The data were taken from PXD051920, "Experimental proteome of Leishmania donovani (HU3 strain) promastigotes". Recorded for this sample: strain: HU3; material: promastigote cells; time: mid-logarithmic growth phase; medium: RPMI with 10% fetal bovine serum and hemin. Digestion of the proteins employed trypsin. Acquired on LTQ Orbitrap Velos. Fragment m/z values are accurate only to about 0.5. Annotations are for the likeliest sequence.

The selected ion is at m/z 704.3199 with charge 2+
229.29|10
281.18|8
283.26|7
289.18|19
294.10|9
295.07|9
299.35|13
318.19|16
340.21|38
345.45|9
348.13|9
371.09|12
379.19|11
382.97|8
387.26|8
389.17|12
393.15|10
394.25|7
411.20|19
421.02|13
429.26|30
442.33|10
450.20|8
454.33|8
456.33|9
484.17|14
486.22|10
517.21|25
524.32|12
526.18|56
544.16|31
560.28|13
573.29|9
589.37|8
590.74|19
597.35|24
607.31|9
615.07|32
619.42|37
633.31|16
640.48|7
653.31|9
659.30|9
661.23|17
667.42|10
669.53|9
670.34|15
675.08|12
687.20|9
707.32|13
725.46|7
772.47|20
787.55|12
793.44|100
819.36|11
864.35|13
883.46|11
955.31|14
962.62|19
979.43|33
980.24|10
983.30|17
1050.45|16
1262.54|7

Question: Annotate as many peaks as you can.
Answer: 340.21: b3-H2O, 389.17: y3, 411.20: b4-H2O, 429.26: b4, 526.18: b5-H2O or y10²⁺, 544.16: b5, 597.35: b6-H2O, 615.07: b6, 619.42: y5, 793.44: y7, 864.35: y8, 979.43: y9, 980.24: y9 13C, 1050.45: y10

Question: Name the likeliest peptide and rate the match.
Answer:
  EDLADASSTENQK: 99%

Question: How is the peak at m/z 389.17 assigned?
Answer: That's y3 at m/z 389.17, in other words the last 3 residues (NQK), charge 1+.

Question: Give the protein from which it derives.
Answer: ATP synthase F1 subunit gamma protein, putative (CGC20_21900, A0A3S7WWT4), residues 183 to 195.

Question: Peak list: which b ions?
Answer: b4, b5 and b6.

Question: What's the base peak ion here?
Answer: Ion: y7. m/z: 793.44. Corresponds to the last 7 residues (SSTENQK), charge 1+.